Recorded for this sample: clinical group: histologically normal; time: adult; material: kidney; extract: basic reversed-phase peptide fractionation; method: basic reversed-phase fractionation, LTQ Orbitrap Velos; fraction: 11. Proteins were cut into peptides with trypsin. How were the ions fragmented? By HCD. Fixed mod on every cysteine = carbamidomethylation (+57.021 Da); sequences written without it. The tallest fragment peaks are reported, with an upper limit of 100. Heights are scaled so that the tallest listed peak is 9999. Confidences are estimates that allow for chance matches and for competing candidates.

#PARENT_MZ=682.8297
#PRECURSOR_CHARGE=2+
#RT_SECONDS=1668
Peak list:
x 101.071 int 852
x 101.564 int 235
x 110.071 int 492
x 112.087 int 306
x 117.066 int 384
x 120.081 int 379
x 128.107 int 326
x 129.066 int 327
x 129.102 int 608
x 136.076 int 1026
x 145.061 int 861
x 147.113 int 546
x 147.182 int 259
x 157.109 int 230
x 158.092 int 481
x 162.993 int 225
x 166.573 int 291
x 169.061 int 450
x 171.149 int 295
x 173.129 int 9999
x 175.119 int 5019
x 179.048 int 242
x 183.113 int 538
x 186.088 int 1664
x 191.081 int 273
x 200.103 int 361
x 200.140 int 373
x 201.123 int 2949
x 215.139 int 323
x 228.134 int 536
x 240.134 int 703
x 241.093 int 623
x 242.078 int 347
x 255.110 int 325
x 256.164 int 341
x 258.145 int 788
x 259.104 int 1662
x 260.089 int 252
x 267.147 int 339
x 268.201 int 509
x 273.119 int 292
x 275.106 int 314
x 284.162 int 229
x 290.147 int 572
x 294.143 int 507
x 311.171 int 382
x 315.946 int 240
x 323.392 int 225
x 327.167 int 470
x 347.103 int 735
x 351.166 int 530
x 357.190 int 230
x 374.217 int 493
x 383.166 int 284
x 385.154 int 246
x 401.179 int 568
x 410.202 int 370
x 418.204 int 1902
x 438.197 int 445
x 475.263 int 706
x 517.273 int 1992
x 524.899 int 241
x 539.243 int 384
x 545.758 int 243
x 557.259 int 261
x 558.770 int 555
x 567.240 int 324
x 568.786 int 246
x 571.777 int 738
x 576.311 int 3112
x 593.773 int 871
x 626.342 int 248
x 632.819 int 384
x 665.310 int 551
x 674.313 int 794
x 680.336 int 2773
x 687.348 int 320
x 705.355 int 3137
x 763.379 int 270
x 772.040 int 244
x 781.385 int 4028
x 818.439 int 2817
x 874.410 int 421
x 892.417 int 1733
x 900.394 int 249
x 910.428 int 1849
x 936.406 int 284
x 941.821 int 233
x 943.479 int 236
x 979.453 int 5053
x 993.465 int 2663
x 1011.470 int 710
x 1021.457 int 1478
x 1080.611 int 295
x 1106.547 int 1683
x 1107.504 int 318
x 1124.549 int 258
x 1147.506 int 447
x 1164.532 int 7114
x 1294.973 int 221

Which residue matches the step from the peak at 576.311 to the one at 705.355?
The observed gap, 129.044, agrees with the residue mass of glutamate (E), 129.043.

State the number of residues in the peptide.
Residue count: 12.

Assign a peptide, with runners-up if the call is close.
TVGQ[Deamidated]CLETTAQR
Confidence in the match: confident, 99%

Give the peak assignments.
101.071 -> imm Q, 112.087 -> imm R-NH3, 157.109 -> y1-H2O, 158.092 -> y1-NH3, 173.129 -> a2, 175.119 -> y1, 183.113 -> b2-H2O, 200.103 -> AQ internal, 201.123 -> b2, 240.134 -> b3-H2O, 258.145 -> b3, 347.103 -> GQ[Deamidated]C internal, 357.190 -> y3-NH3, 374.217 -> y3, 475.263 -> y4, 576.311 -> y5, 674.313 -> precursor-NH3²⁺, 687.348 -> y6-H2O, 705.355 -> y6, 818.439 -> y7, 1107.504 -> y9, 1147.506 -> y10-NH3, 1164.532 -> y10